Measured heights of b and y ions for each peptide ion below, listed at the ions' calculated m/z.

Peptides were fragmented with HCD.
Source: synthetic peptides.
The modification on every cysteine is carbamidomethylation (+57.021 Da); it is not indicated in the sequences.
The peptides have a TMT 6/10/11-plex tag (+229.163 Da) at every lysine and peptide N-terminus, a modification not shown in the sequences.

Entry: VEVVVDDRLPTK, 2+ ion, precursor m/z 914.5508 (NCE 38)
(329.24; 600) (b1)
(376.28; 350) (y1)
(458.28; 1000) (b2)
(479.80; 320) (y6(2+))
(557.35; 610) (b3)
(571.32; 190) (b8(2+))
(574.38; 630) (y3)
(656.42; 420) (b4)
(685.91; 140) (y10(2+))
(687.46; 220) (y4)
(750.44; 60) (y11(2+))
(755.49; 210) (b5)
(843.56; 630) (y5)
(870.51; 600) (b6)
(958.59; 930) (y6)
(985.54; 330) (b7)
(1073.62; 110) (y7)
(1141.64; 80) (b8)
(1172.68; 250) (y8)
(1254.73; 80) (b9)
(1271.75; 190) (y9)
(1370.82; 150) (y10)
(1499.86; 190) (y11)

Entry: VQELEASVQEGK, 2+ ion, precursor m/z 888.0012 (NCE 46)
(329.24; 1000) (b1)
(376.28; 210) (y1)
(433.30; 400) (y2)
(457.30; 810) (b2)
(562.34; 170) (y3)
(586.34; 950) (b3)
(690.40; 100) (y4)
(699.42; 340) (b4)
(789.47; 30) (y5)
(828.47; 400) (b5)
(876.50; 30) (y6)
(899.50; 160) (b6)
(947.54; 20) (y7)
(986.54; 70) (b7)

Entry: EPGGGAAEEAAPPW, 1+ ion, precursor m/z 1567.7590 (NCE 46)
(205.10; 190) (y1)
(302.15; 950) (y2)
(359.21; 1000) (b1)
(399.20; 110) (y3)
(456.27; 80) (b2)
(513.29; 90) (b3)
(570.31; 110) (b4)
(627.33; 180) (b5)
(698.37; 170) (b6)
(769.40; 90) (b7)
(898.45; 100) (b8)
(1027.49; 30) (b9)

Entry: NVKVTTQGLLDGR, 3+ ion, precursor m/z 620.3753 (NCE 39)
(175.12; 200) (y1)
(232.14; 1000) (y2)
(344.21; 260) (b1)
(347.17; 40) (y3)
(400.77; 160) (b3(2+))
(443.28; 120) (b2)
(450.31; 110) (b4(2+))
(460.25; 20) (y4)
(500.83; 100) (b5(2+))
(551.36; 80) (b6(2+))
(615.38; 130) (b7(2+))
(630.36; 90) (y6)
(643.90; 240) (b8(2+))
(700.44; 60) (b9(2+))
(708.92; 20) (y11(2+))
(758.42; 60) (y7)
(800.54; 40) (b3)
(814.49; 40) (b11(2+))
(859.46; 60) (y8)
(899.61; 20) (b4)
(960.51; 80) (y9)
(1059.58; 70) (y10)

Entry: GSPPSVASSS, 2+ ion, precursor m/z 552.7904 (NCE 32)
(106.05; 90) (y1)
(193.08; 130) (y2)
(374.22; 200) (b2)
(655.36; 1000) (b5)
(754.43; 1000) (b6)
(825.47; 530) (b7)
(912.50; 250) (b8)

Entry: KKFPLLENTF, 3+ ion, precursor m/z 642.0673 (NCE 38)
(166.09; 464) (y1)
(267.13; 340) (y2)
(294.22; 41) (b1(2+))
(381.18; 10) (y3)
(472.85; 165) (b2(2+))
(546.38; 598) (b3(2+))
(587.43; 52) (b1)
(594.91; 113) (b4(2+))
(651.45; 1000) (b5(2+))
(707.99; 495) (b6(2+))
(772.51; 546) (b7(2+))
(829.53; 371) (b8(2+))
(944.69; 10) (b2)
(1091.75; 21) (b3)

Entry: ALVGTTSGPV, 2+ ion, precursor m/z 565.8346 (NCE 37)
(118.09; 20) (y1)
(215.14; 1000) (y2)
(272.16; 150) (y3)
(301.21; 120) (b1)
(359.19; 20) (y4)
(414.29; 290) (b2)
(513.36; 260) (b3)
(570.38; 210) (b4)
(671.43; 170) (b5)
(772.48; 120) (b6)
(859.51; 120) (b7)
(916.53; 190) (b8)

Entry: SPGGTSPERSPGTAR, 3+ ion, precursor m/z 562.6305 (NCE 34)
(175.12; 800) (y1)
(317.20; 800) (b1)
(372.71; 800) (y7(2+))
(501.28; 400) (y5)
(549.79; 400) (b9(2+))
(588.31; 400) (y6)
(593.31; 200) (b10(2+))
(629.35; 200) (b5)
(685.34; 1000) (y14(2+))
(716.38; 400) (b6)
(720.87; 200) (b13(2+))
(756.39; 600) (b14(2+))

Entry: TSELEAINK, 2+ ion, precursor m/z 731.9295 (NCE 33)
(331.22; 667) (b1)
(376.28; 1000) (y1)
(490.32; 1000) (y2)
(547.29; 667) (b3)
(603.40; 333) (y3)
(660.38; 333) (b4)
(674.44; 667) (y4)
(789.42; 667) (b5)
(803.48; 333) (y5)
(860.46; 667) (b6)
(973.54; 333) (b7)
(1132.64; 333) (y8)

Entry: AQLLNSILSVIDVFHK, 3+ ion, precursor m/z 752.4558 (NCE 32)
(257.17; 290) (y2(2+))
(330.71; 210) (y3(2+))
(376.28; 1000) (y1)
(380.24; 180) (y4(2+))
(429.27; 130) (b2)
(437.75; 190) (y5(2+))
(494.29; 260) (y6(2+))
(513.33; 580) (y2)
(542.35; 210) (b3)
(643.89; 160) (y9(2+))
(655.43; 210) (b4)
(660.40; 630) (y3)
(759.47; 430) (y4)
(769.48; 260) (b5)
(856.51; 440) (b6)
(857.51; 230) (y13(2+))
(874.50; 560) (y5)
(969.59; 490) (b7)
(987.58; 460) (y6)
(1169.71; 160) (b9)
(1173.68; 240) (y8)
(1286.77; 140) (y9)

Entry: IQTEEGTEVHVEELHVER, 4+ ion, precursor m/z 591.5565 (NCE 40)
(175.12; 560) (y1)
(270.65; 260) (y4(2+))
(304.16; 170) (y2)
(327.19; 70) (y5(2+))
(343.25; 930) (b1)
(383.20; 110) (y9(3+))
(391.71; 20) (y6(2+))
(403.23; 370) (y3)
(416.22; 30) (y10(3+))
(456.23; 20) (y7(2+))
(471.31; 1000) (b2)
(505.77; 50) (y8(2+))
(540.29; 370) (y4)
(572.36; 570) (b3)
(574.30; 330) (y9(2+))
(623.83; 50) (y10(2+))
(653.37; 280) (y5)
(677.35; 50) (b10(2+))
(688.35; 20) (y11(2+))
(701.40; 420) (b4)
(767.39; 40) (y13(2+))
(782.42; 260) (y6)
(791.40; 40) (b12(2+))
(830.45; 110) (b5)
(855.92; 30) (b13(2+))
(887.47; 110) (b6)
(911.46; 820) (y7)
(912.46; 340) (b14(2+))
(988.51; 60) (b7)
(1010.53; 740) (y8)
(1117.56; 70) (b8)
(1147.59; 350) (y9)
(1216.63; 60) (b9)
(1246.65; 60) (y10)

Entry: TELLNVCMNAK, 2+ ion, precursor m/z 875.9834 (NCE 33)
(331.22; 340) (b1)
(376.28; 580) (y1)
(447.31; 330) (y2)
(460.26; 1000) (b2)
(561.36; 330) (y3)
(573.34; 860) (b3)
(686.43; 640) (b4)
(692.40; 280) (y4)
(800.47; 740) (b5)
(852.43; 840) (y5)
(899.54; 510) (b6)
(951.50; 440) (y6)
(1059.57; 220) (b7)
(1065.54; 650) (y7)
(1178.62; 360) (y8)
(1190.61; 160) (b8)
(1291.71; 240) (y9)
(1304.65; 170) (b9)
(1375.69; 140) (b10)
(1420.75; 180) (y10)

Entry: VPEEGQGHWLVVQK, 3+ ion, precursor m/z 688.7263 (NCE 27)
(329.24; 190) (b1)
(376.28; 200) (y1)
(501.32; 20) (y6(2+))
(504.33; 440) (y2)
(532.27; 940) (b8(2+))
(555.33; 40) (b3)
(569.85; 70) (y7(2+))
(598.36; 30) (y8(2+))
(603.40; 640) (y3)
(625.31; 860) (b9(2+))
(681.85; 1000) (b10(2+))
(684.38; 60) (b4)
(690.90; 60) (y10(2+))
(702.47; 650) (y4)
(731.39; 670) (b11(2+))
(741.40; 20) (b5)
(755.42; 20) (y11(2+))
(780.92; 180) (b12(2+))
(815.56; 420) (y5)
(844.95; 50) (b13(2+))
(868.47; 200) (y13(2+))
(869.46; 130) (b6)
(926.48; 130) (b7)
(1001.63; 200) (y6)
(1063.54; 70) (b8)

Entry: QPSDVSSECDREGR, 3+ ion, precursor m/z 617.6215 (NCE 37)
(175.12; 100) (y1)
(232.14; 320) (y2)
(259.15; 420) (y4(2+))
(316.66; 20) (y5(2+))
(358.23; 640) (b1)
(361.18; 100) (y3)
(396.67; 210) (y6(2+))
(455.28; 10) (b2)
(461.20; 20) (y7(2+))
(504.71; 40) (y8(2+))
(517.28; 100) (y4)
(542.31; 50) (b3)
(548.23; 60) (y9(2+))
(597.76; 800) (y10(2+))
(655.28; 40) (y11(2+))
(657.34; 850) (b4)
(698.79; 50) (y12(2+))
(745.84; 60) (b11(2+))
(747.32; 1000) (y13(2+))
(756.41; 150) (b5)
(792.34; 20) (y6)
(810.36; 120) (b12(2+))
(838.87; 130) (b13(2+))
(843.44; 70) (b6)
(930.47; 30) (b7)
(1008.42; 20) (y8)
(1059.52; 50) (b8)
(1095.45; 20) (y9)
(1194.52; 10) (y10)
(1334.57; 60) (b10)
(1493.63; 20) (y13)